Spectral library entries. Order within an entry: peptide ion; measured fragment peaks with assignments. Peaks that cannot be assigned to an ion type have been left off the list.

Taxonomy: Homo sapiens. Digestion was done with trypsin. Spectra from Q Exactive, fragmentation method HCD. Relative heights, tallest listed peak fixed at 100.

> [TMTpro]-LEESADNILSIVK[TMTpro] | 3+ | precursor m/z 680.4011
102.06 ... 19 "E immonium"
305.21 ... 37 "intact tag"
418.30 ... 50 "b1"
451.32 ... 100 "y1"
547.34 ... 25 "b2"
550.39 ... 83 "y2"
676.38 ... 43 "b3"
745.40 ... 19 "b4-H2O"
750.51 ... 32 "y4"
763.42 ... 27 "b4"
834.45 ... 18 "b5"
949.48 ... 47 "b6"
1063.52 ... 65 "b7"
Confidence: 0.99

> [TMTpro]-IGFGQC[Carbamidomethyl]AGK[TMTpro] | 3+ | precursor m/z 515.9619
101.07 ... 12 "Q immonium"
120.08 ... 69 "F immonium"
177.10 ... 5 "internal-GF-CO"
186.09 ... 21 "internal-GQ"
204.08 ... 14 "internal-C[Carbamidomethyl]A-CO"
205.10 ... 6 "internal-GF"
226.16 ... 2 "y1++"
232.07 ... 4 "internal-C[Carbamidomethyl]A"
289.10 ... 2 "internal-QC[Carbamidomethyl]"
305.21 ... 21 "intact tag"
390.30 ... 16 "a1"
418.30 ... 38 "b1"
451.32 ... 23 "y1"
475.32 ... 100 "b2"
508.34 ... 85 "y2"
579.38 ... 37 "y3"
594.39 ... 28 "a3"
622.39 ... 60 "b3"
679.41 ... 34 "b4"
739.41 ... 9 "y4"
779.47 ... 8 "a5"
807.47 ... 17 "b5"
Confidence: 0.99